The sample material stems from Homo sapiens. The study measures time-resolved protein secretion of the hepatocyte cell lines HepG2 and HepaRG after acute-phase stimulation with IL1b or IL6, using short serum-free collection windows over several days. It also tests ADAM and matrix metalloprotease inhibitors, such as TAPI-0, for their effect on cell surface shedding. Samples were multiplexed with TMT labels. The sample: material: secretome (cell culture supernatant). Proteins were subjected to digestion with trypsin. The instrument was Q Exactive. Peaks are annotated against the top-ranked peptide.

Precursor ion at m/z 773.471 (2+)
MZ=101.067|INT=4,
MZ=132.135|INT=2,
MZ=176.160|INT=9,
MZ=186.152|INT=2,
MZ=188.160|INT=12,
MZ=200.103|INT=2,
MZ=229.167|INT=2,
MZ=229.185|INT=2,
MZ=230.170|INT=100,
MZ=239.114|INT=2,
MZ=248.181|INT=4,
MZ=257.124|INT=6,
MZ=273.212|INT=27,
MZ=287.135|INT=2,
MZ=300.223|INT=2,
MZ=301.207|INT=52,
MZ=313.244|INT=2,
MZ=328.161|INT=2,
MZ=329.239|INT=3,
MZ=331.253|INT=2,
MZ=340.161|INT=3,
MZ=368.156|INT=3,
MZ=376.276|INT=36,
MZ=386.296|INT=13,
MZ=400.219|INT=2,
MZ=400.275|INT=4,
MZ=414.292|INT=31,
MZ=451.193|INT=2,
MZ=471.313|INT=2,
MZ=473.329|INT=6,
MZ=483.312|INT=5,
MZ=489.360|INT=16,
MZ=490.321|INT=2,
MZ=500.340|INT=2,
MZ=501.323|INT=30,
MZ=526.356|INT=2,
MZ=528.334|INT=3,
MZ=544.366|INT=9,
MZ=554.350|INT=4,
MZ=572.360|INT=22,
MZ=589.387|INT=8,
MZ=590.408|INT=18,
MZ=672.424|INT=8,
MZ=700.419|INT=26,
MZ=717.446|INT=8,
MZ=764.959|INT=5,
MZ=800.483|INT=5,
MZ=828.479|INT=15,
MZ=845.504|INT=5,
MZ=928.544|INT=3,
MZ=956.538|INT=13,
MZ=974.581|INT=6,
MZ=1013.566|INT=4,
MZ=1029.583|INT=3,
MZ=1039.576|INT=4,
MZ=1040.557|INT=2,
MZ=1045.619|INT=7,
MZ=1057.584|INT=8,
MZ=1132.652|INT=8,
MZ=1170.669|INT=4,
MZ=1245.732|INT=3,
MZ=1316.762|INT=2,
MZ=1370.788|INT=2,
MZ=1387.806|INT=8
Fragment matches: 200.103: internal AQ; 230.170: intact tag; 257.124: internal QQ; 273.212: a1; 287.135: internal SAQ; 301.207: b1; 328.161: internal AQQ; 376.276: y1; 386.296: a2; 400.219: internal LSAQ; 414.292: b2; 473.329: a3; 483.312: b3-H2O; 489.360: y2; 501.323: b3; 544.366: a4; 554.350: b4-H2O; 572.360: b4; 590.408: y3; 672.424: a5; 700.419: b5; 764.959: prec-NH3++; 800.483: a6; 828.479: b6; 928.544: a7; 956.538: b7; 974.581: y6; 1029.583: a8; 1039.576: b8-H2O; 1040.557: b8-NH3; 1045.619: y7; 1057.584: b8; 1132.652: y8; 1170.669: b9; 1245.732: y9
Hits:
  [TMT6plex]-ALSAQQQTLK[TMT6plex]: 0.99
Share of listed intensity explained: 83% | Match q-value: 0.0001 | Protein match: Spermatogenesis-associated protein 20 (SPATA20, Q8TB22) | Location: 693-702 | Neutral mass: 1544.927 Da